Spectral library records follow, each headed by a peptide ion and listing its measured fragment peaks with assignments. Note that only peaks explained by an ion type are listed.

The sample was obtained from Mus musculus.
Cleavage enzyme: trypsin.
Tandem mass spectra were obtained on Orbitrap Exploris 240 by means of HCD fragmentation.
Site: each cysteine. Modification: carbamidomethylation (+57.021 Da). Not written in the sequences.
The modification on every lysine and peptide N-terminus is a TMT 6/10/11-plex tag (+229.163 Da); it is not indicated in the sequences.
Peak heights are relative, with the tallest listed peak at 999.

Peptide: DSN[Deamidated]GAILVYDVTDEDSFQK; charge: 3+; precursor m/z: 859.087
'120.079' '47' (immonium F); '136.074' '206' (immonium Y); '185.162' '45' (int(LV-28)); '213.156' '40' (int(LV)); '217.078' '65' (int(TD))
'230.166' '159' (tag ion); '245.073' '40' (int(DE)); '279.093' '85' (int(YD)); '345.192' '36' (b1); '376.270' '261' (y1)
'378.160' '72' (int(VYD)); '432.223' '34' (b2); '487.300' '64' (y2-17); '504.326' '269' (y2); '547.247' '407' (b3)
'604.268' '81' (b4); '647.309' '98' (a5); '651.392' '162' (y3); '675.303' '600' (b5); '738.422' '262' (y4)
'760.391' '146' (a6); '788.385' '999' (b6); '853.447' '157' (y5); '873.473' '63' (a7); '901.467' '693' (b7)
'964.477' '44' (y6-18); '972.539' '34' (a8); '982.486' '100' (y6); '1000.534' '242' (b8); '1097.512' '113' (y7)
'1198.558' '155' (y8); '1278.619' '127' (b10); '1297.623' '30' (y9); '1412.651' '28' (y10)
Confidence in the match: 0.99

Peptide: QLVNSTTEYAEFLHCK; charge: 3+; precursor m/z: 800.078
'110.070' '705' (immonium H); '120.079' '368' (immonium F); '136.074' '586' (immonium Y); '201.084' '79' (int(AE)); '230.166' '542' (tag ion)
'235.104' '79' (int(YA)); '330.230' '60' (a1); '337.182' '351' (y3^2); '358.223' '260' (b1); '376.270' '454' (y1)
'443.312' '62' (a2); '471.305' '382' (b2); '536.298' '999' (y2); '570.373' '474' (b3); '673.354' '721' (y3)
'684.412' '378' (b4); '753.435' '73' (b5-18); '771.443' '217' (b5); '786.435' '293' (y4); '854.480' '72' (b6-18)
'872.490' '212' (b6); '933.497' '122' (y5); '955.523' '129' (b7-18); '973.534' '136' (b7); '1062.544' '96' (y6)
'1085.558' '67' (b8-17); '1102.575' '418' (b8); '1133.577' '97' (y7); '1265.635' '79' (b9); '1465.718' '76' (b11)
Confidence in the match: 0.99